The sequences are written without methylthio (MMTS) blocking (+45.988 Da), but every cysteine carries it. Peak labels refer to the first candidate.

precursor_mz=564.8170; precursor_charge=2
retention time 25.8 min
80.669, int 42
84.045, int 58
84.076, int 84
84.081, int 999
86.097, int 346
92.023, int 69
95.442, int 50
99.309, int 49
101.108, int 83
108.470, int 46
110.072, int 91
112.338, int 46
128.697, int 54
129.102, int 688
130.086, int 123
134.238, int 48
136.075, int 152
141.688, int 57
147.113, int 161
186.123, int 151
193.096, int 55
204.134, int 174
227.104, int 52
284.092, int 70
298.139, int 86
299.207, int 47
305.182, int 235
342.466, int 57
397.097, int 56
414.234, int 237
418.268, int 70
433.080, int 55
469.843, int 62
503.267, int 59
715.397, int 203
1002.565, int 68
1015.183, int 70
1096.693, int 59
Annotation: 84.045 is Imm-E-18; 84.081 is Imm-K-17; 86.097 is Imm-L/I; 101.108 is a1; 129.102 is y1-18; 130.086 is y1-17; 147.113 is y1; 186.123 is b2; 204.134 is y2; 298.139 is int. PEA; 299.207 is b3; 305.182 is y3; 414.234 is b4; 418.268 is y4; 715.397 is y7
Likeliest peptide: KGLDPEALTGK
Posterior probability: 0.99
Elemental formula: C49H85N13O17; Calculated monoisotopic mass: 1127.6186 Da; Explained intensity: 72%; Backbone bonds with an ion: 7 of 10; Measured neutral mass: 1127.619 Da

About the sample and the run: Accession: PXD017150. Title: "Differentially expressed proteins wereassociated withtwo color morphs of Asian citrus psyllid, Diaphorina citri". Sample from Diaphorina citri. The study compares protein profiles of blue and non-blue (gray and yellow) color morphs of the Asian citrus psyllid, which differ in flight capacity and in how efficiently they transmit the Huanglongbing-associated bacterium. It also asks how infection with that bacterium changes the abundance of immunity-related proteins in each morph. Whole psyllids cryoground, TCA/acetone precipitation, urea/TEAB resuspension, DTT reduction, MMTS alkylation, trypsin digestion, MCX SPE cleanup; LC-MS/MS on a Q Exactive. Digestion was done with trypsin. The peptides were measured on Q Exactive.